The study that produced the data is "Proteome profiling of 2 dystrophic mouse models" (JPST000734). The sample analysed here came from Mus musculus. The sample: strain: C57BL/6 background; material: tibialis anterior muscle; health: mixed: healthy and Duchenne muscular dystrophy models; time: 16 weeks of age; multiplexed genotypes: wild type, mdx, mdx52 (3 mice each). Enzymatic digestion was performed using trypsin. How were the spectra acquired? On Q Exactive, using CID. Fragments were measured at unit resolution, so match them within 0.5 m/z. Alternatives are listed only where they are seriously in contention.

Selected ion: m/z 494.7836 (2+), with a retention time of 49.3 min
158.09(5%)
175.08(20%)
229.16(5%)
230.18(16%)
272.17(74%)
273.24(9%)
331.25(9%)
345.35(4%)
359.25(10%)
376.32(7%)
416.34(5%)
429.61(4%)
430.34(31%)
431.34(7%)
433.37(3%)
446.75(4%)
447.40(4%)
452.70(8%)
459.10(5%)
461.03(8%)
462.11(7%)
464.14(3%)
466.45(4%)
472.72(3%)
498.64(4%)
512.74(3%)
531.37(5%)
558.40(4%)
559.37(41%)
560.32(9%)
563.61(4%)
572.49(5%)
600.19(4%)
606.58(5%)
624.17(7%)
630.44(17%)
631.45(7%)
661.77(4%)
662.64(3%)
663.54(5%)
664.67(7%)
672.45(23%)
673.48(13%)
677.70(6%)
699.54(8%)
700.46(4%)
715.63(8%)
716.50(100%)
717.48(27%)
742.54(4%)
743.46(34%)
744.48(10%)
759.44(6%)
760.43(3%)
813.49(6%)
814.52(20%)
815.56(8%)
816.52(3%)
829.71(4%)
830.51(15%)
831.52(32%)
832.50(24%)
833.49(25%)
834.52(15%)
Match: (tmt)-EAELAAR, likely
Precursor neutral mass: 987.553 Da
Peaks accounted for: 175.08: y1; 630.44: y6; 359.25: b1; 672.45: b4; 743.46: b5; 814.52: b6; 229.16: y2-NH3; 331.25: a1; 531.37: a3; 430.34: y4 or b2; 559.37: y5 or b3; 631.45: y6 iso1; 673.48: b4 iso1; 744.48: b5 iso1; 815.56: b6 iso1